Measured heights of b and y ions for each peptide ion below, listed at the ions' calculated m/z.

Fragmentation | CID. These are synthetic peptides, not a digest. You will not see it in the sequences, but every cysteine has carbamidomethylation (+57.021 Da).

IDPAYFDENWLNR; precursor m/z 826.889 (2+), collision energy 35
289.1619 23 y2
326.1711 2 b3
397.2082 13 b4
402.2459 31 y3
416.2090 1 y6++
473.7225 1 y7++
547.2567 1 y8++
560.2715 79 b5
588.3253 32 y4
628.7884 7 y9++
664.3069 1 y10++
702.3682 38 y5
707.3399 51 b6
712.8333 999 y11++
770.3468 32 y12++
822.3668 1 b7
831.4108 24 y6
946.4377 93 y7
951.4094 21 b8
1065.4524 15 b9
1093.5061 181 y8
1251.5317 22 b10
1256.5695 75 y9
1327.6066 10 y10
1364.6157 24 b11
1424.6593 14 y11
1478.6587 8 b12
1539.6863 1 y12

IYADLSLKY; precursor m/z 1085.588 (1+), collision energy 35
310.1761 57 y2
348.1918 45 b3
423.2602 123 y3
463.2187 573 b4
510.2922 451 y4
576.3028 338 b5
623.3763 607 y5
663.3348 999 b6
738.4033 240 y6
776.4189 957 b7
809.4404 305 y7
904.5139 508 b8
972.5037 124 y8

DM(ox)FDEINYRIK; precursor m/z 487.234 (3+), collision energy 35
147.1128 4 y1
260.1969 5 y2
263.0696 119 b2
290.1843 4 y4++
347.2057 22 y5++
403.7478 82 y6++
410.1380 22 b3
416.2980 7 y3
468.2691 153 y7++
525.1650 13 b4
525.7825 303 y8++
579.3613 20 y4
599.3168 999 y9++
654.2076 38 b5
657.2952 8 b10++
672.8345 25 y10++
693.4042 28 y5
767.2916 4 b6
806.4883 3 y6
881.3345 2 b7
935.5309 2 y7
1050.5579 1 y8

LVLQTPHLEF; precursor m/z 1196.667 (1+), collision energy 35
408.2129 41 y3
454.3024 5 b4
545.2719 110 y4
555.3501 77 b5
642.3246 808 y5
652.4028 16 b6
743.3723 121 y6
789.4617 194 b7
871.4308 65 y7
902.5458 655 b8
984.5149 255 y8
1031.5884 999 b9
1083.5834 10 y9

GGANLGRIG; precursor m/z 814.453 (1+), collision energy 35
300.1302 37 b4
345.2245 18 y3
402.2459 48 y4
413.2143 126 b5
470.2358 53 b6
515.3300 110 y5
626.3369 999 b7
629.3729 50 y6
700.4100 59 y7
739.4210 299 b8
757.4315 73 y8

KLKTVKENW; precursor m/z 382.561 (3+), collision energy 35
185.6443 2 b3++
205.0972 389 y1
236.1681 7 b4++
242.1863 52 b2
285.7023 19 b5++
288.6425 1 y4++
319.1401 25 y2
338.1767 19 y5++
414.2711 40 b7++
452.7480 45 y7++
471.2926 999 b8++
471.3289 999 b4
509.2900 386 y8++
570.3973 12 b5
576.2776 98 y4
675.3461 31 y5
698.4923 3 b6
776.3937 26 y6
904.4887 8 y7
941.5778 1 b8
1017.5728 1 y8

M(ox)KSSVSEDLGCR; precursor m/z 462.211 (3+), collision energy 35
168.0784 2 y2++
175.1190 40 y1
182.0885 1 b3++
253.1312 52 y4++
275.1387 27 b5++
276.1376 15 b2
310.6447 54 y5++
318.6547 20 b6++
335.1496 67 y2
363.1697 6 b3
375.1660 61 y6++
383.1760 170 b7++
392.1711 999 y3
418.6820 186 y7++
440.6895 537 b8++
450.2017 157 b4
468.2162 4 y8++
497.2315 475 b9++
505.2551 178 y4
511.7322 9 y9++
525.7422 86 b10++
549.2701 152 b5
555.2482 21 y10++
605.7576 27 b11++
619.2957 26 y11++
620.2820 208 y5
636.3021 106 b6
749.3246 26 y6
765.3447 42 b7
836.3567 18 y7
880.3717 118 b8
935.4251 1 y8

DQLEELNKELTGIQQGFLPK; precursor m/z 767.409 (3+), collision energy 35
244.0928 113 b2
244.1656 113 y2
281.1734 1 y5++
345.2027 1 y6++
357.1768 90 b3
357.2496 90 y3
409.2320 17 y7++
465.7740 14 y8++
486.2195 16 b4
494.2847 16 y9++
504.3181 27 y4
544.8086 28 y10++
550.2669 12 b9++
561.3395 109 y5
601.3506 10 y11++
606.8090 29 b10++
615.2620 11 b5
657.3328 72 b11++
685.8436 97 b12++
689.3981 87 y6
728.3461 60 b6
729.9194 27 y13++
742.3856 163 b13++
786.9409 15 y14++
806.4149 49 b14++
817.4567 154 y7
842.3890 14 b7
843.4828 20 y15++
870.4442 140 b15++
898.9549 84 b16++
908.0042 34 y16++
930.5407 34 y8
970.4840 15 b8
972.4891 391 b17++
972.5255 391 y17++
987.5622 75 y9
1029.0311 999 b18++
1029.0675 999 y18++
1077.5575 27 b19++
1088.6099 36 y10
1099.5266 19 b9
1201.6940 4 y11
1212.6107 32 b10
1313.6583 23 b11
1330.7366 6 y12
1370.6798 18 b12
1483.7639 19 b13
1572.8744 2 y14
1611.8224 1 b14
1796.9025 1 b16
1815.0011 1 y16

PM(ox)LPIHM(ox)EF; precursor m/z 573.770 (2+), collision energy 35
166.0863 91 y1
245.0954 165 b2
290.1152 15 y4++
295.1288 66 y2
353.1913 78 b6++
358.1795 192 b3
395.1836 26 y6++
426.7090 221 b7++
442.1642 472 y3
451.7257 43 y7++
455.2323 52 b4
491.2303 999 b8++
525.2433 66 y8++
568.3163 18 b5
579.2231 38 y4
692.3073 39 y5
705.3752 175 b6
789.3600 303 y6
852.4106 76 b7
902.4440 184 y7
981.4532 120 b8
1049.4795 19 y8

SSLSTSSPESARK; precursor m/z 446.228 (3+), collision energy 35
147.1128 52 y1
175.0713 153 b2
187.6292 1 y3++
231.1452 10 y4++
288.1554 46 b3
295.6665 1 y5++
303.2139 2 y2
344.1928 38 y6++
374.2510 4 y3
375.1874 48 b4
387.7089 16 y7++
431.2249 164 y8++
461.2831 13 y4
476.2351 9 b5
481.7487 220 y9++
581.8068 999 y11++
590.3256 6 y5
595.7860 4 b12++
625.3228 81 y12++
650.2991 1 b7
687.3784 12 y6
747.3519 1 b8
774.4105 2 y7
861.4424 1 y8
876.3945 1 b9
1034.4636 1 b11
1049.5222 1 y10

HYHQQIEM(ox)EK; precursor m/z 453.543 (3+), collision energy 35
147.1128 45 y1
212.0990 30 y3++
219.5979 76 b3++
276.1554 172 y2
276.6203 172 y4++
283.6271 634 b4++
301.1295 403 b2
347.6564 999 b5++
397.1917 95 y6++
404.1985 297 b6++
423.1908 449 y3
438.1884 829 b3
461.2209 32 y7++
468.7198 87 b7++
529.7504 256 y8++
542.2375 567 b8++
552.2334 636 y4
566.2470 142 b4
606.7587 430 b9++
611.2820 623 y9++
665.3174 973 y5
694.3056 137 b5
793.3760 203 y6
807.3896 156 b6
921.4346 84 y7
936.4323 50 b7

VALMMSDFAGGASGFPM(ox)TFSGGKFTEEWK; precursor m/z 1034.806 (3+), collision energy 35
333.1921 29 y2
346.6661 3 y5++
415.2374 18 b4
420.2003 4 y6++
462.2347 10 y3
484.2478 13 y7++
541.2693 19 y9++
546.2778 35 b5
584.7853 45 y10++
591.2773 43 y4
633.3099 9 b6
658.3195 36 y11++
692.3250 14 y5
708.8433 32 y12++
748.3368 49 b7
782.3610 24 y13++
830.8875 284 y14++
839.3934 31 y6
895.4052 55 b8
904.4216 154 y15++
932.9324 411 y16++
966.4423 185 b9
967.4883 88 y7
976.4484 548 y17++
1011.9669 126 y18++
1023.4638 91 b10
1024.5098 39 y8
1068.9884 999 y20++
1080.4852 72 b11
1081.5312 31 y9
1104.5070 451 y21++
1132.5128 16 b23++
1151.5223 121 b12
1168.5634 63 y10
1178.0411 183 y22++
1235.5547 252 y23++
1238.5544 87 b13
1256.5709 32 b25++
1279.0707 511 y24++
1295.5759 58 b14
1315.6317 19 y11
1321.0922 18 b26++
1344.5909 525 y25++
1410.1111 346 y26++
1416.6794 9 y12
1442.6443 58 b15
1466.6532 54 y27++
1478.6532 50 b28++
1563.7148 8 y13
1660.7676 8 y14
1686.7324 3 b17
1787.7802 14 b18
1807.8359 5 y15
1934.8485 14 b19